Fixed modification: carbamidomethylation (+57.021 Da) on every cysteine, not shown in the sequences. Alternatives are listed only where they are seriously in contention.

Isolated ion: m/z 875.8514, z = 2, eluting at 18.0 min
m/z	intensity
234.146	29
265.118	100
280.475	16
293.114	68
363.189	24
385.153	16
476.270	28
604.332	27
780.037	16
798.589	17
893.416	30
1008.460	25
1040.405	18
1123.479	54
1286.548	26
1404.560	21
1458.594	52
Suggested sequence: YEGDYDDSSDGAIESK
Chance of being right: 0.99
Molecular formula: C72H103N17O34; Mass error: +1.7 ppm; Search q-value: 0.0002; Neutral mass: 1749.688 Da; Order not shown by the fragments: Y1-E2, G3-D4, S8-D10, G11-A12, S15-K16
Fragment matches:
234.146	29	y(2)
265.118	100	a(2)
280.475	16	?
293.114	68	b(2)
363.189	24	y(3)
385.153	16	?
476.270	28	y(4)
604.332	27	y(6)
780.037	16	?
798.589	17	?
893.416	30	y(9)
1008.460	25	y(10)
1040.405	18	?
1123.479	54	y(11)
1286.548	26	y(12)
1404.560	21	?
1458.594	52	y(14)

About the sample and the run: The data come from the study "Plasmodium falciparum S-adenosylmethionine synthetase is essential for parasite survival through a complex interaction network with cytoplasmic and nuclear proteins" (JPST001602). The study characterises S-adenosylmethionine synthetase (PfSAMS) of Plasmodium falciparum with a conditional knockdown and proximity-dependent biotin identification (BioID). Parasite lines expressing PfSAMS fused to GFP-BirA were biotin-labelled, and biotinylated proteins from schizonts or gametocytes were enriched on streptavidin and compared with controls to define the PfSAMS interaction network. Conditions of this sample: organism: Plasmodium falciparum; strain: NF54; extract: streptavidin pull-down of biotinylated proteins; method: nanoLC-MS/MS Orbitrap Exploris 480 DDA positive mode. Digest: trypsin. Which fragmentation method? HCD.